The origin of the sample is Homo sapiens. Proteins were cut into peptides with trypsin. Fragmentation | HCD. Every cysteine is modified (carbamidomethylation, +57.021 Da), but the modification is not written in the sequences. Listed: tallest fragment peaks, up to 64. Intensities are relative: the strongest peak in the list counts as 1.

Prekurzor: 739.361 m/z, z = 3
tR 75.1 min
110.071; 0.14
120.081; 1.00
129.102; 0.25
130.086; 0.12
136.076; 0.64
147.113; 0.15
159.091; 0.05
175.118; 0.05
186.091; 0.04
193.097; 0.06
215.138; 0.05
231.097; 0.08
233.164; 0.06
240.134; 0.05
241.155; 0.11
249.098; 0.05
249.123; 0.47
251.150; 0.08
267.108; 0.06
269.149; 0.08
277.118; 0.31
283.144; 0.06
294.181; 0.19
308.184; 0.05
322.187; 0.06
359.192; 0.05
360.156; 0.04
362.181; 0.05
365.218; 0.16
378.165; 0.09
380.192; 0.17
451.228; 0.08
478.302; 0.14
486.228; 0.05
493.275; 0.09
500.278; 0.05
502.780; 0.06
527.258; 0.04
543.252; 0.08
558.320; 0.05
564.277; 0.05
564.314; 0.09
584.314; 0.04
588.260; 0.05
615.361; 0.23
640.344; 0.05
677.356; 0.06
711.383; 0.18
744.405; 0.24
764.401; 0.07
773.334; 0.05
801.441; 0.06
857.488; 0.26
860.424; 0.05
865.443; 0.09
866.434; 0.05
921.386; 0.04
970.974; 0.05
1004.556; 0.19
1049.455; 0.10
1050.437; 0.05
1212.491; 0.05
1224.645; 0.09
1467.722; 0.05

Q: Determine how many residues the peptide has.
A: Number of residues: 19.

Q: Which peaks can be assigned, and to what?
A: 147.113 [y1 +K], 294.181 [y2 +F], 365.218 [y3 +A], 478.302 [y4 +L], 615.361 [y5 +H], 308.184 [y5(2+)], 744.405 [y6 +E], 857.488 [y7 +L], 1004.556 [y8 +F], 502.780 [y8(2+)], 584.314 [y9(2+) +Y], 1224.645 [y10 +G], 1467.722 [y13 +N(deam)GA], 277.118 [b2 +FE], 378.165 [b3 +T], 921.386 [b8], 1049.455 [b10 +AG], 129.102 [y1-H2O], 130.086 [y1-NH3], 360.156 [b3-H2O], 249.123 [a2], 231.097 [ET internal], 249.098 [EH-H2O internal], 251.150 [HL internal], 267.108 [EH internal], 322.187 [HLA internal], 359.192 [TEK internal], 362.181 [LEH-H2O internal], 380.192 [LEH internal], 451.228 [EHLA internal], 493.275 [LEHL internal], 527.258 [FLEH internal], 110.071 [imm(H)], 120.081 [imm(F)], 136.076 [imm(Y)]

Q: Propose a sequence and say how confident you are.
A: FETEKNN(deam)GAGYFLEHLAFK 90% or FETEKN(deam)NGAGYFLEHLAFK 5%
These differ only in where the modification sits.

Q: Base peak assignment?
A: m/z 120.081: imm(F), the immonium ion of phenylalanine.

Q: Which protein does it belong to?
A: Cytochrome b-c1 complex subunit 1, mitochondrial (UQCRC1, P31930), residues 81 to 99.